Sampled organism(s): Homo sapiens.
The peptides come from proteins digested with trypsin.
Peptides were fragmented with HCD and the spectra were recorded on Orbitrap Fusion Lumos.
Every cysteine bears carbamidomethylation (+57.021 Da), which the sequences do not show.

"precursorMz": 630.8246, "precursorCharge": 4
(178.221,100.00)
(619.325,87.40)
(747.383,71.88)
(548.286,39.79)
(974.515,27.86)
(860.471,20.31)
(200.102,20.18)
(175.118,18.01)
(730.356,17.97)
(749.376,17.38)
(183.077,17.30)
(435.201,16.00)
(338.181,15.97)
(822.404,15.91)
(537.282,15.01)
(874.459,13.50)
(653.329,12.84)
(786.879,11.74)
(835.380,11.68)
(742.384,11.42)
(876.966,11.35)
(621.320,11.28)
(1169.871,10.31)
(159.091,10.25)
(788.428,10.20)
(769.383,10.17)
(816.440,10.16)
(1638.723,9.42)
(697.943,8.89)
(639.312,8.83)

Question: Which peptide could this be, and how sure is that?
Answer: AQSIHPAK(gg)DGWIQNLQALMER
Probability correct: 99%

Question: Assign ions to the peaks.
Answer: y1 at 175.118, y3 at 435.201, y4 at 548.286, y5 at 619.325, y6 at 747.383, y7 at 860.471, y8 at 974.515, b2 at 200.102, b5 at 537.282, b11++ at 653.329, y6-NH3 at 730.356, b2-NH3 at 183.077, b14-NH3++ at 822.404, internal-SIH at 338.181, W immonium at 159.091

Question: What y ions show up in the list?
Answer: y1, y3, y4, y5, y6, y7 and y8.

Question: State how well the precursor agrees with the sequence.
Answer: Expected m/z 630.8249; deviation -0.4 ppm.